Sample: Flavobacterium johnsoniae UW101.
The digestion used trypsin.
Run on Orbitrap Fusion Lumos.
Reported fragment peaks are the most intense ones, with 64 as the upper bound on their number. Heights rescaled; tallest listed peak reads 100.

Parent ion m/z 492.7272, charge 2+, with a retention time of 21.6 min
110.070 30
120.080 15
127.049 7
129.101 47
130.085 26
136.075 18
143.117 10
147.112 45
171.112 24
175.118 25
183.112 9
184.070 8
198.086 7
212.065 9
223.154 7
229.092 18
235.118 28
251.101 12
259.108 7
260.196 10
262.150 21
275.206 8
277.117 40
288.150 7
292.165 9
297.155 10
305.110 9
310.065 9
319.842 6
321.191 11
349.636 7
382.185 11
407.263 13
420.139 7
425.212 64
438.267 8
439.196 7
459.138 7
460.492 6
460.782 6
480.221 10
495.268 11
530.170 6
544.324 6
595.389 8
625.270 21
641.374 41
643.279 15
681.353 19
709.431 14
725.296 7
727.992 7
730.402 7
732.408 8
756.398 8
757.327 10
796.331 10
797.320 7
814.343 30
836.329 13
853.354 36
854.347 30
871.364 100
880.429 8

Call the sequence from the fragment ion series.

Precursor m/z 492.7272, charge 2+, neutral mass 983.440 Da.

y series read C-terminus first; origin at water plus a proton (19.018):
y1 175.118: +156.100 = R
y2 262.150: +87.032 = S
y3 425.212: +163.062 = Y
y(n) 643.279: +218.067 = maybe A + M(+15.99), or M + S; order not shown
y(n) 757.327: +114.048 = N
y(n) 814.343: +57.016 = G
y(n) 871.364: +57.021 = G
Delta (MH+ - last y): 113.08 = L/I

These steps get as far as LGGN<gap 218.067>YSR, leaving the gaps open. Leu and Ile weigh the same, so both are written L.

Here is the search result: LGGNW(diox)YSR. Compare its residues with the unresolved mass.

Gap 218.067 -> W(diox) (218.069)
The peptide's calculated mass is 983.446 Da.

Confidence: 0.90
Annotated peaks:
m/z 175.118: y1
m/z 262.150: y2
m/z 425.212: y3
m/z 643.279: y4
m/z 757.327: y5
m/z 814.343: y6
m/z 871.364: y7
m/z 171.112: b2
m/z 625.270: y4-H2O
m/z 796.331: y6-H2O
m/z 797.320: y6-NH3
m/z 853.354: y7-H2O
m/z 143.117: a2
m/z 229.092: int GGN
m/z 136.075: Imm-Y